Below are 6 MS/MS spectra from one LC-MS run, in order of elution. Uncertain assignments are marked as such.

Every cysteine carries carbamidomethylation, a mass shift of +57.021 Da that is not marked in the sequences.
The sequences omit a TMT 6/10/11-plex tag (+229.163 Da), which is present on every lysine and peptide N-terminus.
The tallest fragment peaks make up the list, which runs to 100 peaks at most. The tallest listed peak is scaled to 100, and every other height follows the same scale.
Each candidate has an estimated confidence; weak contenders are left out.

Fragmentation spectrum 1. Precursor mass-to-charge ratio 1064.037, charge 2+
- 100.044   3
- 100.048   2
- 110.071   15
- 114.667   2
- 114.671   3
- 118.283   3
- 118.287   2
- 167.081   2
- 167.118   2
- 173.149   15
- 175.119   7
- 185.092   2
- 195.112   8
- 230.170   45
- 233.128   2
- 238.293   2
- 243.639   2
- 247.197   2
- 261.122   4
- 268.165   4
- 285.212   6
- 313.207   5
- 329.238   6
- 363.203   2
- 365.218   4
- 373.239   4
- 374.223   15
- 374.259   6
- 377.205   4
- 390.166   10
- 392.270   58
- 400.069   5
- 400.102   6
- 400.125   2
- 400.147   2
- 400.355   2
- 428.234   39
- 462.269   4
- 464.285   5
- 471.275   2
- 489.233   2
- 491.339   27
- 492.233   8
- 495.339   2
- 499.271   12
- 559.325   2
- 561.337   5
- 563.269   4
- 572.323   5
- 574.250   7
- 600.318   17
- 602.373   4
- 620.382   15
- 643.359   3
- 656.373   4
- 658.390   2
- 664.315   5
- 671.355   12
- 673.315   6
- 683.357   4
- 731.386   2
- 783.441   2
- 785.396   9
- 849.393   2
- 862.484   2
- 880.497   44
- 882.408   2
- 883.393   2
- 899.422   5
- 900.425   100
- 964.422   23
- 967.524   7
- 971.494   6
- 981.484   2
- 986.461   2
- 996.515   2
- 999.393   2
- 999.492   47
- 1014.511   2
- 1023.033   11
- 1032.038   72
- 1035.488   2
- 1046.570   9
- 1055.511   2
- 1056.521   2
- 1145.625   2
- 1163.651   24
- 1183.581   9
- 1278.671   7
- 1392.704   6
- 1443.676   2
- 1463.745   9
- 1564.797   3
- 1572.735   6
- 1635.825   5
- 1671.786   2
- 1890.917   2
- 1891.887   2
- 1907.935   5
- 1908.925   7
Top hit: unidentified

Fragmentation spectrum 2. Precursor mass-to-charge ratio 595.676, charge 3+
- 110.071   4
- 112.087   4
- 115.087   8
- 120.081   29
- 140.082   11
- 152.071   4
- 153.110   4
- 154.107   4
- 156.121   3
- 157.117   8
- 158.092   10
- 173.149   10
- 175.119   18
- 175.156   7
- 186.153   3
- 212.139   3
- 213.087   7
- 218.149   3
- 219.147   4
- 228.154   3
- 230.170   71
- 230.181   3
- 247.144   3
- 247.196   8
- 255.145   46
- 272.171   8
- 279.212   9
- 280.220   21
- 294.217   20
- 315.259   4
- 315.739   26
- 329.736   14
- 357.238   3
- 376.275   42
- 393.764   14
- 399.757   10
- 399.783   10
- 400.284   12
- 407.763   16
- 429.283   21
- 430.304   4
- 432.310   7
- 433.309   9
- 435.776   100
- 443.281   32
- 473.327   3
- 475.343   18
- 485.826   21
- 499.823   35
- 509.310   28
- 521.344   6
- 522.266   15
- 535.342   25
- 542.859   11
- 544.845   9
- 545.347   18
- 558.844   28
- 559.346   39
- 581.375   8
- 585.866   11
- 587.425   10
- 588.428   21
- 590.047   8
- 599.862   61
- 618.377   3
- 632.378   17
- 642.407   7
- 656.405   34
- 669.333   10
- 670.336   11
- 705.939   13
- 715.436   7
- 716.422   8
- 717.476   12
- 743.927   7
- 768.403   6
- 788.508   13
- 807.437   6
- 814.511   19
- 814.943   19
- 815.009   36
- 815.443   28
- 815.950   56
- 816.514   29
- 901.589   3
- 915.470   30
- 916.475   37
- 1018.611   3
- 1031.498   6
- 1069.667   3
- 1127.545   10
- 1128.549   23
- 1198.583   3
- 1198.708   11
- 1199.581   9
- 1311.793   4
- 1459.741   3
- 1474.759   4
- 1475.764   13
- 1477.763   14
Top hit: none found

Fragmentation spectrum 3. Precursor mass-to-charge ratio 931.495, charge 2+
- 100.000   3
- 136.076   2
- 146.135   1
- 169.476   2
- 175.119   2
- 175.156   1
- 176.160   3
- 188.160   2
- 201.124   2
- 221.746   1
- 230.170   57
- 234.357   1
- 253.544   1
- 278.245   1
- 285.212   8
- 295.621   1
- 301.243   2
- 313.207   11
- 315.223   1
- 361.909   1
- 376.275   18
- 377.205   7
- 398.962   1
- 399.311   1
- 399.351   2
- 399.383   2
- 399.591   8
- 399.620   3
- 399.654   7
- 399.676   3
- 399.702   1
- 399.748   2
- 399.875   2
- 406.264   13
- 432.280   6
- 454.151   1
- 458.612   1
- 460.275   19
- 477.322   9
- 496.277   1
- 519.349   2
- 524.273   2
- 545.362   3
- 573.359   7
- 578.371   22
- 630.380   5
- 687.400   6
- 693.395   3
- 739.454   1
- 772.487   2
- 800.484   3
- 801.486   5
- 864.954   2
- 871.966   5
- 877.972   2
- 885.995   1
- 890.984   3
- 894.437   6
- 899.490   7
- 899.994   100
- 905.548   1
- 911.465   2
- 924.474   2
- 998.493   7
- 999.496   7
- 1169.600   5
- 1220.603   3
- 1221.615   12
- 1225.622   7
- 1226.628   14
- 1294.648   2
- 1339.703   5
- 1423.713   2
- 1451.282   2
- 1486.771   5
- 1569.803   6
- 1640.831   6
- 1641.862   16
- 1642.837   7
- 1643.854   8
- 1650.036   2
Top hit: M[Oxidation]FIGGLSW[Dioxidation]DTTK (90%)
Mods: oxidation on M1 and dioxidation on W8 | Backbone bonds with an ion: 9 of 11 | Order taken from the database: G4-L6
Ion assignments: y1 (376.275), y2 (477.322), y3 (578.371), y4 (693.395), y5 (911.465), y6 (998.493), y9 (1225.622), b1 (377.205), b2 (524.273), y5-17 (894.437), b2-64 (460.275), b3-64 (573.359), b4-64 (630.380), b5-64 (687.400), b6-64 (800.484), a2 (496.277), p-64^2 (899.490), cleaved tag (230.170), y6 13C (999.496)

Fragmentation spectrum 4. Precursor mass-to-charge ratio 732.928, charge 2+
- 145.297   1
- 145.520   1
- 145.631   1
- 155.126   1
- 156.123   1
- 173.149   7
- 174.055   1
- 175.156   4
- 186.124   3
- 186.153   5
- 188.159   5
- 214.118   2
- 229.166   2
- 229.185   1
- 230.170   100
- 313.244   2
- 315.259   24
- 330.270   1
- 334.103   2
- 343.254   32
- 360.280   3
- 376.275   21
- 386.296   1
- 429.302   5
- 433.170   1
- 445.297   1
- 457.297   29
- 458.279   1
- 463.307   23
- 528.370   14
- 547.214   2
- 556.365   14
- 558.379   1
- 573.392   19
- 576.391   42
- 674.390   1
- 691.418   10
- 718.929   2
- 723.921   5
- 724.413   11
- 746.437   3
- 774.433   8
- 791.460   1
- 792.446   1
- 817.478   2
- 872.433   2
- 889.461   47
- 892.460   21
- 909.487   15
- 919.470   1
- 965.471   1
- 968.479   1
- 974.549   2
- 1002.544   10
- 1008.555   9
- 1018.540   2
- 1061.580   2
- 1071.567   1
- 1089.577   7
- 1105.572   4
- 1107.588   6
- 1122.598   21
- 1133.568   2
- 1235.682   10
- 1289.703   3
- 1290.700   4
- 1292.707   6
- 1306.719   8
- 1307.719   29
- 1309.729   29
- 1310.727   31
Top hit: LNVW[Dioxidation]DLSK (90%)
Mods: dioxidation on W4 | Backbone bonds with an ion: 7 of 7 | Order taken from the database: none
Ion assignments: y1 (376.275), y2 (463.307), y3 (576.391), y4 (691.418), y5 (909.487), y6 (1008.555), y7 (1122.598), b1 (343.254), b2 (457.297), b3 (556.365), b4 (774.433), b5 (889.461), b6 (1002.544), b7 (1089.577), y2-18 (445.297), y3-18 (558.379), y4-17 (674.390), y5-17 (892.460), y7-17 (1105.572), b5-17 (872.433), b7-18 (1071.567), a1 (315.259), a2 (429.302), a3 (528.370), a4 (746.437), a6 (974.549), a7 (1061.580), p-18^2 (723.921), p-17^2 (724.413), int NV-28 (186.124), int NV (214.118), int W[Dioxidation]D (334.103), int VW[Dioxidation]D (433.170), int NVW[Dioxidation]D (547.214), cleaved tag (230.170)

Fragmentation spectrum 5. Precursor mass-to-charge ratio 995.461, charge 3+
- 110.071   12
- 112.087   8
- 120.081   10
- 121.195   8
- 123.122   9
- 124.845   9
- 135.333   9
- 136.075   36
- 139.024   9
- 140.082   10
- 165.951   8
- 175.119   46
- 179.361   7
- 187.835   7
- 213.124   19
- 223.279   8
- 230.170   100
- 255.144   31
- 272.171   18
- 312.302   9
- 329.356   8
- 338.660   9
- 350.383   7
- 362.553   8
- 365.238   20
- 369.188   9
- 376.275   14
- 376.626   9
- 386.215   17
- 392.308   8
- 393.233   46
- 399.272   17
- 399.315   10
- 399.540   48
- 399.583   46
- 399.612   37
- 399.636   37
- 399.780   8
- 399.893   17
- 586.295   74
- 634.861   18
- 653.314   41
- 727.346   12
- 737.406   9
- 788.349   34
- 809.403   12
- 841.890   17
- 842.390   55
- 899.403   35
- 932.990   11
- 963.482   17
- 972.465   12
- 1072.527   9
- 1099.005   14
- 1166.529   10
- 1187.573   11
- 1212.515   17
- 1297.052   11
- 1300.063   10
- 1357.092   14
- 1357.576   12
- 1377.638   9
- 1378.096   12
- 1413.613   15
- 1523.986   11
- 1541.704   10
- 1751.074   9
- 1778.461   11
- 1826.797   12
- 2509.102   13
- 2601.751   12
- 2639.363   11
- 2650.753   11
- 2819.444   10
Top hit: YMEVGYVDDTEFVRFDSDAENPR via the M+1 peak (90%)
Mods: only the fixed ones | Backbone bonds with an ion: 11 of 22 | Order taken from the database: M2-E3, V4-G5, V7-D8, T10-D16, S17-D18, A19-E20
Ion assignments: y1 (175.119), y2 (272.171), y3 (386.215), y5 (586.295), y7 (788.349), y14^2 (841.890), y15^2 (899.403), b1 (393.233), b3 (653.314), b5 (809.403), b6 (972.465), y2-17 (255.144), y3-17 (369.188), a1 (365.238), Imm-R-17 (112.087), Imm-F (120.081), Imm-Y (136.075), cleaved tag (230.170), y14^2 13C (842.390)

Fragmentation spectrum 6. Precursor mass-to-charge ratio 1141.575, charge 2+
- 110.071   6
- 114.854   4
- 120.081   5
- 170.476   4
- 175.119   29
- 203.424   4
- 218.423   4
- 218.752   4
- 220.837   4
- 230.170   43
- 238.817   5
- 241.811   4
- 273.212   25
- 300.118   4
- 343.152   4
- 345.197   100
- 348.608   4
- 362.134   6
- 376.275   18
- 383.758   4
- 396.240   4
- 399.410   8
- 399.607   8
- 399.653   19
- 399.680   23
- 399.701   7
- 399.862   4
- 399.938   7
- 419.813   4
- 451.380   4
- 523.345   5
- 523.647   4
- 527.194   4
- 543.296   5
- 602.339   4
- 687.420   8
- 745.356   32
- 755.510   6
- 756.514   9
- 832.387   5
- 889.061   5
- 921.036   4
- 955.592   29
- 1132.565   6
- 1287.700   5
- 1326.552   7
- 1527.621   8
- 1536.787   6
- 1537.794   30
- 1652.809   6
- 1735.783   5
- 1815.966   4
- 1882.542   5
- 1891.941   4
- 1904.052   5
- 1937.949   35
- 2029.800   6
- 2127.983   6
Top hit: DPTSDSYSEDAELLLQIR via the M+1 peak (90%)
Mods: only the fixed ones | Backbone bonds with an ion: 7 of 17 | Species: Rattus norvegicus | Order taken from the database: P2-T3, S4-D5, Y7-D10, A11-E12, L13-I17
Ion assignments: y1 (175.119), y6 (755.510), y8 (955.592), y13 (1536.787), b1 (345.197), b3 (543.296), b5 (745.356), b6 (832.387), b10 (1326.552), p-17^2 (1132.565), cleaved tag (230.170), y6 13C (756.514), y13 13C (1537.794)

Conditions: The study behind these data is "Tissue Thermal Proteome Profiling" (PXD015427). This sample is of Rattus norvegicus origin. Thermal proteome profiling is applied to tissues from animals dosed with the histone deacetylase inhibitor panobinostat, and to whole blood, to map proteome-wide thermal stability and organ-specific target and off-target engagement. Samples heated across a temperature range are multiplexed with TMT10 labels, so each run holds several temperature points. Proteins were digested with trypsin. Mass spectrometer Q Exactive, fragmentation HCD.